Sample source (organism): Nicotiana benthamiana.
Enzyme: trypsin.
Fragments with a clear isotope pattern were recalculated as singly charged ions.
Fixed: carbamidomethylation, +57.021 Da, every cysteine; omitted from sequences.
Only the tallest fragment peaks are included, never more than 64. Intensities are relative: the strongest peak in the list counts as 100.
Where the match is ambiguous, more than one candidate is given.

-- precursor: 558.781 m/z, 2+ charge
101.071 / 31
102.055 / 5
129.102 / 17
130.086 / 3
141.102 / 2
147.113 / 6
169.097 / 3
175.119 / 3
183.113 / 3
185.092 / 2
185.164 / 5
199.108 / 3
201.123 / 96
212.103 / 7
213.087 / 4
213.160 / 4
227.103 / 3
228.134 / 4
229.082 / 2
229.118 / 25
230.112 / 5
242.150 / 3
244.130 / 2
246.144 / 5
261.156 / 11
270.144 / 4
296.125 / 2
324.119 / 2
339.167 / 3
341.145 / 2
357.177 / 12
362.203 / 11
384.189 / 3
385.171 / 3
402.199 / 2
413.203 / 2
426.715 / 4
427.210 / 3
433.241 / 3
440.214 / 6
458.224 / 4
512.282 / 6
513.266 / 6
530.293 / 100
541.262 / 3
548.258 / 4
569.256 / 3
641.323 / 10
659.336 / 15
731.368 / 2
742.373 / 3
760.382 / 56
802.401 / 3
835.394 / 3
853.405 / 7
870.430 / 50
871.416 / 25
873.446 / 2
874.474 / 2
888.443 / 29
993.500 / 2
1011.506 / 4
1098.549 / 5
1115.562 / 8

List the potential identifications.
1. DLQTEPATNK, probability 99%

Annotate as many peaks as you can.
530.293 -> y5, 201.123 -> a2, 760.382 -> y7, 870.430 -> y8-H2O, 101.071 -> Q immonium, 888.443 -> y8, 229.118 -> b2, 871.416 -> y8-NH3, 129.102 -> y1-H2O, 659.336 -> y6, 357.177 -> b3, 362.203 -> y3, 261.156 -> y2, 641.323 -> y6-H2O, 212.103 -> int QT-H2O, 147.113 -> y1, 513.266 -> y5-NH3, 512.282 -> y5-H2O, 440.214 -> b4-H2O, 230.112 -> int QT, 102.055 -> E immonium, 270.144 -> int PAT, 458.224 -> b4, 130.086 -> y1-NH3, 384.189 -> int PATN, 433.241 -> y4, 199.108 -> int EP-CO, 569.256 -> b5-H2O, 339.167 -> b3-H2O, 742.373 -> y7-H2O, 169.097 -> int PA, 242.150 -> int LQ, 227.103 -> int EP, 244.130 -> y2-NH3, 141.102 -> int PA-CO

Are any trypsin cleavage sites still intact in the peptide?
None present.